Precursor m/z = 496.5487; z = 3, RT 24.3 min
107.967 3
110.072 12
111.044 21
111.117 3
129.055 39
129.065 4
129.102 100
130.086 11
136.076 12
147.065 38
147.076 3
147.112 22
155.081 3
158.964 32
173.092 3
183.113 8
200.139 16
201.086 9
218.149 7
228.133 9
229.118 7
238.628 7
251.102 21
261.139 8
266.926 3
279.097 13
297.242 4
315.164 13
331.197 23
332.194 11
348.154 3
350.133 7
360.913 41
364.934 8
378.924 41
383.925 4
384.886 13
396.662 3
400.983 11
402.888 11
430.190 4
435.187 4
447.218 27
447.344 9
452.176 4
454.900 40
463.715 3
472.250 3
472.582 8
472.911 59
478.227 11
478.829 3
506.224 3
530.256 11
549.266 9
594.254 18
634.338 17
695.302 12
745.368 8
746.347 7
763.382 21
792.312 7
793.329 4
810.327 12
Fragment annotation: 129.102 -> y1-H2O, 130.086 -> y1-NH3, 136.076 -> Y immonium, 147.112 -> y1, 183.113 -> b2-NH3, 200.139 -> b2, 218.149 -> y2, 315.164 -> b3, 332.194 -> y3, 348.154 -> y6++, 350.133 -> int. DYA, 396.662 -> y7-H2O++, 430.190 -> y4-NH3, 447.218 -> y4, 478.227 -> b4, 530.256 -> y5-CH4SO, 549.266 -> b5, 594.254 -> y5, 695.302 -> y6, 792.312 -> y7-H2O, 793.329 -> b7, 810.327 -> y7
Best candidate: AKDYAEDTM(ox)DNAK 99%
PTMs: oxidation on M9 | Molecular formula: C60H94N16O26S | Calculated mass: 1486.6246 Da | Error: -0.2 ppm | Share of listed intensity explained: 36% | Backbone bonds with an ion: 11 of 12 | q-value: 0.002 | Precursor neutral mass: 1486.624 Da

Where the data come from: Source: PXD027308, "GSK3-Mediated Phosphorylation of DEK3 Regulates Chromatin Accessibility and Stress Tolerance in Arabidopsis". In terms of species, the sample is from Arabidopsis thaliana. Sample details: material: seedling nuclei; time: 10 days old; genotype: DEK3 T313D-GFP (phospho-mimic); treatment: GFP immunoprecipitation; extract: anti-GFP pull-down of cross-linked nuclear extract. Proteolysis was carried out with trypsin. The fragmentation method was HCD, and the measurements were made on Q Exactive.